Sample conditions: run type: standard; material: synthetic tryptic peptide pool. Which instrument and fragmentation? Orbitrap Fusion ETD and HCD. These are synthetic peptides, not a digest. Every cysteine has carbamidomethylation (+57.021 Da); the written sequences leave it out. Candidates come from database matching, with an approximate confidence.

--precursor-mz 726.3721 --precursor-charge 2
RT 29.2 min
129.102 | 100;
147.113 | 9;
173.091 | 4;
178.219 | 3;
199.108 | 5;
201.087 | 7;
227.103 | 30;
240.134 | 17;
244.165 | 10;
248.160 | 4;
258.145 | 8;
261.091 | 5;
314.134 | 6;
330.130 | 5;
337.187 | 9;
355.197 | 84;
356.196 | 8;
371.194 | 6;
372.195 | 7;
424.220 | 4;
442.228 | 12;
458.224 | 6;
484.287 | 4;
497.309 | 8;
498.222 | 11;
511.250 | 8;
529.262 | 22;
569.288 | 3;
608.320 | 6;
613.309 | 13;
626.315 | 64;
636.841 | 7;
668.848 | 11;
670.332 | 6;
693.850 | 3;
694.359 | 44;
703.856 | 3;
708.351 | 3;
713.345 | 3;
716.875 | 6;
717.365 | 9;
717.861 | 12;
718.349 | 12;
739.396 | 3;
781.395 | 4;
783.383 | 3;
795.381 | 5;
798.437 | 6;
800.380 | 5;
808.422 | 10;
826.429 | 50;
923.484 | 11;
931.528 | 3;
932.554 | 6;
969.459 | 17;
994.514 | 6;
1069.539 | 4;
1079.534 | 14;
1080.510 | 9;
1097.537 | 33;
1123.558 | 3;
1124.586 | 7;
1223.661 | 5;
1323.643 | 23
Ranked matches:
#1 AEEKAPSLPSSPE[-18.0106]K, 90%
Mass error: -0.5 ppm
Explained intensity: 64%
Backbone bonds with an ion: 12 of 13
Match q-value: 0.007
Neutral mass: 1450.730 Da
Order not shown by the fragments: A1-E2
Ion assignments:
147.113: y1
258.145: y2
355.197: y3
442.228: y4
739.396: y7
994.514: y10
201.087: b2
330.130: b3
458.224: b4
529.262: b5
626.315: b6
713.345: b7
826.429: b8
923.484: b9
1097.537: b11
129.102: y1-H2O
240.134: y2-H2O
337.187: y3-H2O
424.220: y4-H2O
511.250: b5-H2O
808.422: b8-H2O
1079.534: b11-H2O
1080.510: b11-NH3
173.091: a2
798.437: a8
1069.539: a11
717.365: precursor-H2O++
717.861: precursor-NH3++
569.288: int(PSLPSS)
356.196: y3 isotope